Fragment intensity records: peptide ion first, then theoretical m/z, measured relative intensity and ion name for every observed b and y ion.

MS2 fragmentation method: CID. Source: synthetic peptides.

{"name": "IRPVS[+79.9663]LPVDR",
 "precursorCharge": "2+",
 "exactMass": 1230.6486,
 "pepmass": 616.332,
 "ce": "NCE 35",
 "mass_to_charge": [175.119, 270.192, 290.146, 300.179, 367.245, 373.702, 389.214, 422.228, 433.213, 466.314, 481.739, 486.267, 529.276, 559.790, 599.351, 746.396, 766.349, 843.449, 865.418, 942.517, 962.471, 1057.544],
 "int": [5, 70, 4, 1, 1, 2, 5, 1, 12, 17, 4, 59, 3, 17, 63, 10, 13, 6, 28, 5, 100, 20],
 "ann": ["y1", "b2", "y2", "y5^2", "b3", "b6^2", "y3", "b7^2", "y7^2", "b4", "y8^2", "y4", "b9^2", "y9^2", "y5", "b6", "y6", "b7", "y7", "b8", "y8", "b9"]}

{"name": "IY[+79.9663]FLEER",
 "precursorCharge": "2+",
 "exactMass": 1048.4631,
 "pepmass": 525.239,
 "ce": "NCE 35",
 "mass_to_charge": [175.119, 304.162, 357.121, 433.204, 504.189, 546.288, 617.273, 693.357, 746.316, 875.359, 936.386],
 "int": [6, 35, 58, 28, 23, 16, 15, 100, 13, 2, 26],
 "ann": ["y1", "y2", "b2", "y3", "b3", "y4", "b4", "y5", "b5", "b6", "y6"]}

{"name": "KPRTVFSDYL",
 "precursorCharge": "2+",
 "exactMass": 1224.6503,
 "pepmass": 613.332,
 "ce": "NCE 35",
 "mass_to_charge": [226.155, 295.165, 365.224, 382.256, 408.740, 410.192, 466.253, 483.304, 497.224, 547.785, 549.285, 582.372, 644.293, 729.441, 816.473, 931.500, 1000.510, 1094.563, 1097.563],
 "int": [1, 14, 2, 2, 4, 1, 42, 3, 2, 100, 4, 9, 1, 11, 3, 27, 3, 3, 7],
 "ann": ["b2", "y2", "b6^2", "b3", "b7^2", "y3", "b8^2", "b4", "y4", "b9^2", "y9^2", "b5", "y5", "b6", "b7", "b8", "y8", "b9", "y9"]}

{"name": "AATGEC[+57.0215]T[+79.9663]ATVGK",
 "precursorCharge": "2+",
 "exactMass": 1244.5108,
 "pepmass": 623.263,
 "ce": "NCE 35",
 "mass_to_charge": [204.134, 244.129, 301.151, 303.203, 404.250, 430.193, 473.191, 475.287, 552.226, 587.744, 590.224, 656.302, 771.238, 816.332, 842.275, 943.323, 945.375, 1002.396, 1042.391, 1099.413, 1103.444],
 "int": [12, 5, 2, 11, 14, 7, 1, 11, 100, 11, 41, 4, 2, 15, 4, 5, 2, 23, 7, 5, 3],
 "ann": ["y2", "b3", "b4", "y3", "y4", "b5", "y8^2", "y5", "y10^2", "y11^2", "b6", "y6", "b7", "y7", "b8", "b9", "y8", "y9", "b10", "b11", "y10"]}

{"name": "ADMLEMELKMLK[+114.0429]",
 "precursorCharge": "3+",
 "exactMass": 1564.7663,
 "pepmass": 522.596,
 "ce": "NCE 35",
 "mass_to_charge": [187.071, 253.144, 261.156, 317.191, 318.112, 373.733, 374.240, 431.196, 438.255, 503.775, 505.280, 531.254, 560.238, 568.296, 596.774, 624.838, 633.375, 653.316, 690.358, 691.279, 746.459, 747.872, 820.322, 875.502, 933.406, 1006.542, 1061.501, 1192.541],
 "int": [12, 1, 32, 4, 13, 2, 21, 11, 3, 32, 30, 6, 13, 45, 10, 49, 14, 5, 97, 100, 7, 27, 3, 6, 6, 2, 3, 3],
 "ann": ["b2", "y3^2", "y1", "y4^2", "b3", "y5^2", "y2", "b4", "y6^2", "y7^2", "y3", "b9^2", "b5", "y8^2", "b10^2", "y9^2", "y4", "b11^2", "y10^2", "b6", "y5", "y11^2", "b7", "y6", "b8", "y7", "b9", "b10"]}

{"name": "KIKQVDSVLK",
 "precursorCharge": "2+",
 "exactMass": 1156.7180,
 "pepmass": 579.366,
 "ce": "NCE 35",
 "mass_to_charge": [242.186, 260.197, 370.281, 446.297, 449.771, 458.777, 498.340, 506.314, 515.319, 561.324, 597.408, 660.393, 712.435, 788.451, 799.467, 898.536, 916.546, 1011.620, 1029.630],
 "int": [22, 17, 14, 89, 6, 56, 6, 17, 81, 100, 8, 25, 69, 58, 8, 31, 75, 67, 39],
 "ann": ["b2", "y2", "b3", "y4", "b8^2", "y8^2", "b4", "b9^2", "y9^2", "y5", "b5", "y6", "b6", "y7", "b7", "b8", "y8", "b9", "y9"]}

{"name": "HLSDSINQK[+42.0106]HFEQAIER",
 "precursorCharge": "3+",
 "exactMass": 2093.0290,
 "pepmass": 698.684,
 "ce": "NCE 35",
 "mass_to_charge": [251.150, 304.162, 417.246, 453.209, 488.283, 515.259, 533.270, 540.241, 600.312, 601.799, 616.341, 653.325, 664.341, 675.333, 721.363, 739.855, 745.384, 767.368, 777.905, 803.884, 821.421, 839.403, 878.934, 892.452, 895.427, 922.450, 960.466, 978.992, 1029.511, 1065.532, 1199.617],
 "int": [14, 1, 1, 4, 2, 7, 3, 2, 4, 8, 6, 4, 5, 5, 7, 2, 9, 1, 4, 3, 19, 4, 6, 14, 4, 100, 4, 26, 9, 3, 2],
 "ann": ["b2", "y2", "y3", "b4", "y4", "y8^2", "b9^2", "b5", "y9^2", "b10^2", "y5", "b6", "y10^2", "b11^2", "y11^2", "b12^2", "y6", "b7", "y12^2", "b13^2", "y13^2", "b14^2", "y14^2", "y7", "b8", "y15^2", "b16^2", "y16^2", "y8", "b9", "y9"]}

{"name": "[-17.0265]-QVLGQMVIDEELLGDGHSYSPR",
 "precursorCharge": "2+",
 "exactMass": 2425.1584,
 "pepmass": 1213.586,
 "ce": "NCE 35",
 "mass_to_charge": [359.204, 381.213, 509.272, 522.267, 609.299, 640.312, 730.344, 739.381, 746.358, 787.858, 803.379, 844.400, 852.465, 893.934, 918.406, 959.454, 967.492, 975.428, 1023.483, 1034.488, 1051.994, 1088.512, 1096.534, 1108.536, 1158.070, 1201.596, 1225.577, 1330.639, 1338.661, 1451.745, 1459.681, 1574.708, 1687.792, 1786.861, 1817.874, 1904.906, 1917.901],
 "int": [5, 3, 28, 6, 20, 88, 2, 44, 8, 2, 81, 3, 26, 5, 17, 9, 3, 100, 2, 1, 11, 44, 4, 8, 1, 16, 7, 18, 6, 3, 40, 45, 32, 10, 6, 3, 4],
 "ann": ["y3", "b4", "b5", "y4", "y5", "b6", "y13^2", "b7", "y6", "y14^2", "y7", "y15^2", "b8", "y16^2", "y8", "y17^2", "b9", "y9", "y18^2", "b19^2", "y19^2", "y10", "b10", "y20^2", "y21^2", "y11", "b11", "y12", "b12", "b13", "y13", "y14", "y15", "y16", "b17", "b18", "y17"]}

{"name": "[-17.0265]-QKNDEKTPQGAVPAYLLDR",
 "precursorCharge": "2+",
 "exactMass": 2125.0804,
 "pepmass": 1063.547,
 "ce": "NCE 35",
 "mass_to_charge": [403.230, 469.204, 516.314, 537.801, 598.247, 650.356, 679.377, 688.844, 700.880, 724.362, 726.342, 750.414, 764.928, 805.894, 827.389, 829.449, 847.467, 886.963, 924.442, 943.984, 946.536, 976.492, 1008.031, 1017.573, 1052.501, 1074.594, 1109.522, 1180.559, 1202.653, 1279.628, 1299.706, 1400.753, 1447.718, 1528.848, 1610.781, 1657.891, 1723.865, 1836.949, 1951.976],
 "int": [2, 6, 3, 1, 5, 5, 3, 1, 2, 2, 17, 2, 12, 2, 17, 17, 59, 4, 2, 7, 13, 1, 3, 7, 1, 11, 1, 6, 3, 33, 100, 26, 3, 6, 3, 6, 2, 1, 13],
 "ann": ["y3", "b4", "y4", "y10^2", "b5", "y12^2", "y5", "b13^2", "y13^2", "b14^2", "b6", "y6", "y14^2", "b15^2", "b7", "y15^2", "y7", "y16^2", "b8", "y17^2", "y8", "b18^2", "y18^2", "y9", "b9", "y10", "b10", "b11", "y11", "b12", "y12", "y13", "b14", "y14", "b15", "y15", "b16", "b17", "b18"]}

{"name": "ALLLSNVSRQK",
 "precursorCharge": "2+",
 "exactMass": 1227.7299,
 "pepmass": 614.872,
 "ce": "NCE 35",
 "mass_to_charge": [185.128, 275.171, 298.213, 366.212, 409.728, 411.297, 431.272, 466.270, 498.329, 518.305, 522.812, 579.354, 711.440, 731.416, 798.472, 818.448, 931.532, 954.573, 1044.616, 1082.632],
 "int": [10, 3, 35, 3, 11, 6, 9, 22, 3, 39, 68, 8, 7, 34, 1, 100, 38, 18, 12, 14],
 "ann": ["b2", "y2", "b3", "y6^2", "y7^2", "b4", "y3", "y8^2", "b5", "y4", "y9^2", "y10^2", "b7", "y6", "b8", "y7", "y8", "b9", "y9", "b10"]}

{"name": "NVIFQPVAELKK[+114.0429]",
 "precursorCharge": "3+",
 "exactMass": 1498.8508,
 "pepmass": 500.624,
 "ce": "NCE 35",
 "mass_to_charge": [214.119, 261.156, 327.203, 351.711, 389.251, 449.771, 474.271, 513.801, 587.335, 602.330, 631.377, 643.877, 693.411, 699.382, 702.414, 898.536],
 "int": [10, 2, 7, 1, 3, 5, 1, 1, 15, 2, 3, 100, 2, 4, 10, 5],
 "ann": ["b2", "y1", "b3", "y5^2", "y2", "y7^2", "b4", "y8^2", "y9^2", "b5", "y4", "y10^2", "y11^2", "b6", "y5", "y7"]}

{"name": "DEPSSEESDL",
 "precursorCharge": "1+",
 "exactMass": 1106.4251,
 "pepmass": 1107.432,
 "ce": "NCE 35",
 "mass_to_charge": [592.246, 645.236, 679.278, 774.279, 861.311, 863.363, 976.338, 992.405],
 "int": [2, 6, 3, 16, 14, 100, 30, 1],
 "ann": ["y5", "b6", "y6", "b7", "b8", "y8", "b9", "y9"]}

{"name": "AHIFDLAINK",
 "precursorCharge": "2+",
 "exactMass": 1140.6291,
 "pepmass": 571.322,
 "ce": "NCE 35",
 "mass_to_charge": [209.103, 261.156, 322.187, 374.240, 441.248, 445.277, 469.256, 535.803, 558.361, 584.283, 673.388, 697.367, 768.404, 820.456, 881.488, 933.540, 995.531],
 "int": [49, 9, 42, 6, 2, 7, 5, 25, 18, 11, 14, 7, 14, 84, 16, 100, 5],
 "ann": ["b2", "y2", "b3", "y3", "b8^2", "y4", "b4", "y9^2", "y5", "b5", "y6", "b6", "b7", "y7", "b8", "y8", "b9"]}